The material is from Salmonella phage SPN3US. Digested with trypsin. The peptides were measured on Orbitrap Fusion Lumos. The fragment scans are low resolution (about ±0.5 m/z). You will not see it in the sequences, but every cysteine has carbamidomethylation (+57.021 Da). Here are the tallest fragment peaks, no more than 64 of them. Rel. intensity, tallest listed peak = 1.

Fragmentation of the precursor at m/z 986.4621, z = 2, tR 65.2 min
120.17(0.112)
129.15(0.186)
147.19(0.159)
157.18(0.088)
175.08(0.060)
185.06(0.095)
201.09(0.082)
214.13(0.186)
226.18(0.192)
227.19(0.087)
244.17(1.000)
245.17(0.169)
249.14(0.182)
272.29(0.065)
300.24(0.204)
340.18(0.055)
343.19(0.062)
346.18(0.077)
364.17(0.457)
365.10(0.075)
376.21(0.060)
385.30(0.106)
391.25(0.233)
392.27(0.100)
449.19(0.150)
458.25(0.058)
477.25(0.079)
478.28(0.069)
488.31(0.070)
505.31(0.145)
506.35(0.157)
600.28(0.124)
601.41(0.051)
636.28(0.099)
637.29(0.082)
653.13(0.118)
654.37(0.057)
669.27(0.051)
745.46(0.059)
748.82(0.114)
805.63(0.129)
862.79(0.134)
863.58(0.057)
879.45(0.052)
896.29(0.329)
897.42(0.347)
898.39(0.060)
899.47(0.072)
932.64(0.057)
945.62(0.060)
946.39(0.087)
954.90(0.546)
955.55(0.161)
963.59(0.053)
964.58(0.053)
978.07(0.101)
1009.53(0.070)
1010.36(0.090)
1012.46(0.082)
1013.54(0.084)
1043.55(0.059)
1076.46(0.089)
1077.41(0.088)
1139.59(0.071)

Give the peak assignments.
244.17 → y2
364.17 → b3
896.29 → y7
391.25 → y3
226.18 → y2-H2O
129.15 → y1-H2O
249.14 → b2
147.19 → y1
506.35 → a5
449.19 → a4
505.31 → y4
120.17 → immonium F
636.28 → y5
1076.46 → b10
946.39 → b9-NH3
477.25 → b4
346.18 → b3-H2O
365.10 → b3 isotope
488.31 → y4-NH3
1009.53 → y8
963.59 → b9
879.45 → y7-NH3

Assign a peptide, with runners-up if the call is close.
TM(+15.99)DIGGDKELPYMNFPK - 99%